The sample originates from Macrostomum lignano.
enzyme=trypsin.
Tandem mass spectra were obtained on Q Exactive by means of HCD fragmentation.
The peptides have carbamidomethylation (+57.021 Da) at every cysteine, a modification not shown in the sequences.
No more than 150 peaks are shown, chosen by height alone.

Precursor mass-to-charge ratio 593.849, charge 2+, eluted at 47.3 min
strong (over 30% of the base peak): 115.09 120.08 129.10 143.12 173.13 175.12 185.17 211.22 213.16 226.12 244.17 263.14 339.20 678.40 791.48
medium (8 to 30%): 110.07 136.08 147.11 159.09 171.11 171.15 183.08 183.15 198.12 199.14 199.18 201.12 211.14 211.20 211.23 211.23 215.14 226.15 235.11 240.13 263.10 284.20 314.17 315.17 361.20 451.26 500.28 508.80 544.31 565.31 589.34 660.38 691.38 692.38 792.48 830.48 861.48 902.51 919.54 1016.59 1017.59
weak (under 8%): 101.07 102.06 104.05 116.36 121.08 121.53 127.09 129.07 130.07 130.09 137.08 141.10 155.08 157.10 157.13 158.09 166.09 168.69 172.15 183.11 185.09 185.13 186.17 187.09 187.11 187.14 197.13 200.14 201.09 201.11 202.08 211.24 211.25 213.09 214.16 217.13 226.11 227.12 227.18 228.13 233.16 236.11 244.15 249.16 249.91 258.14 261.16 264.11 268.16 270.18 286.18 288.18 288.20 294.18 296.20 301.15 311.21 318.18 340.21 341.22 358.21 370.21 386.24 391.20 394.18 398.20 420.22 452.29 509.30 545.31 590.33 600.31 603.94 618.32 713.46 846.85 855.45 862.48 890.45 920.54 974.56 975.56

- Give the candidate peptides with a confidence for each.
  - AVPQLINYLR (firm, 99%)

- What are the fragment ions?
  imm. Q 101.07, imm. Y 136.08, imm. Y iso1 137.08, a2 143.12, y1-NH3 158.09, b2 171.11, y1 175.12, b3 268.16, y2 288.20, int PQL 339.20, int PQL iso1 340.21, int LIN 341.22, int INY 391.20, y3 451.26, int PQLI 452.29, y8-NH3 2+ 500.28, y8 2+ 508.80, y8 2+ iso1 509.30, y4 565.31, y5 678.40, y6 791.48, y6 iso1 792.48, y7-NH3 902.51, y7 919.54, y7 iso1 920.54, y8 1016.59, y8 iso1 1017.59

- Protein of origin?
  Tubulin domain-containing protein (A0A1I8JKM0), residues 714 to 723 (other genes whose proteins hold it: 3).